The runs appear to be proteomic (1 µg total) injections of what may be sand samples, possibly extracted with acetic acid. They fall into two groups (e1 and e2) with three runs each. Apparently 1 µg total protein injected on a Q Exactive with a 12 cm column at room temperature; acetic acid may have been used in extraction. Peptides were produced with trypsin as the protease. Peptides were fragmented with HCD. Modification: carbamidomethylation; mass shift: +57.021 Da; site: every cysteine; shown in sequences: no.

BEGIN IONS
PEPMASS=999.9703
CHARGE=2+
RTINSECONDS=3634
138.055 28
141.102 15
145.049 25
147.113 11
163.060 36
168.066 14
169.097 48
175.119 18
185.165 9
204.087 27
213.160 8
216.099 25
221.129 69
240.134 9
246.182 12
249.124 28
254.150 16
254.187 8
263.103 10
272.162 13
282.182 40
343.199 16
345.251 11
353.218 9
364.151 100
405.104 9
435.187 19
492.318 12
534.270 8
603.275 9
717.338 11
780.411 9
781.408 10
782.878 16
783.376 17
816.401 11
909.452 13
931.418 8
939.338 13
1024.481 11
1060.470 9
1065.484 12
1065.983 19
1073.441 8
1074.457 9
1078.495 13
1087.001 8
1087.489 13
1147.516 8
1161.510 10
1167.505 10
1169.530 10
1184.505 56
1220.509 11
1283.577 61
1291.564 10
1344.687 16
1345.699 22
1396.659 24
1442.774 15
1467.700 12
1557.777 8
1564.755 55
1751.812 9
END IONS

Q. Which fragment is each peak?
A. 147.113 y1, 246.182 y2, 345.251 y3, 492.318 y4, 780.411 y6, 909.452 y7, 1024.481 y8, 1184.505 y9, 1283.577 y10, 1396.659 y11, 1467.700 y12, 1564.755 y13, 782.878 y13 2+, 249.124 b2, 364.151 b3, 435.187 b4, 603.275 b6, 221.129 a2, 141.102 int. AP-CO, 169.097 int. AP, 185.165 int. IV-CO, 213.160 int. IV, 240.134 int. APA, 263.103 int. FD, 282.182 int. PAI, 353.218 int. APAI, 783.376 y13 2+ iso1

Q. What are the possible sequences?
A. TFDAPAIVCDECQFVVK
Confidence: confident

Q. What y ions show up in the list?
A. y1, y2, y3, y4, y6, y7, y8, y9, y10, y11, y12 and y13.

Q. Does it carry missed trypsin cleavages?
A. None were missed.

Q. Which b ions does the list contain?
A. b2, b3, b4 and b6.